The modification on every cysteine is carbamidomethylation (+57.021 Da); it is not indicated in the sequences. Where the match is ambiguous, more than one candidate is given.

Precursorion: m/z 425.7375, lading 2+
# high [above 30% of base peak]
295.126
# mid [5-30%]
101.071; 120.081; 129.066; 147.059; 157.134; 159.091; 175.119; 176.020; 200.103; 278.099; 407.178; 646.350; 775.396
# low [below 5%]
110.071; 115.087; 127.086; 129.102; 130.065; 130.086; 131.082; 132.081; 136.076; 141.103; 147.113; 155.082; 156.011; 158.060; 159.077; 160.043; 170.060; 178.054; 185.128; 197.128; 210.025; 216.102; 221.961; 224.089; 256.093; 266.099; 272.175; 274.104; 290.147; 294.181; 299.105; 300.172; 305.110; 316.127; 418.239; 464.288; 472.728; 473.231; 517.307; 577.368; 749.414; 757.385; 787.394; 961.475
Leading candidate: TGDIGLFK, probability 90%
PTMs: none; Molecular formula: C39H63N9O12; Monoisotopic mass: 849.4596 Da; Explained intensity: 9%; Bond coverage: 6 of 7; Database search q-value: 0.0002
Labelled peaks:
147.113,y1
294.181,y2
464.288,y4
577.368,y5
749.414,y7
159.077,b2
274.104,b3
129.102,y1-H2O
130.086,y1-NH3
256.093,b3-H2O
131.082,a2
120.081,F immonium

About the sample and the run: The digestion used trypsin. Acquisition was done on Orbitrap Fusion. Charge deconvolution was applied to those fragments whose charge was readable.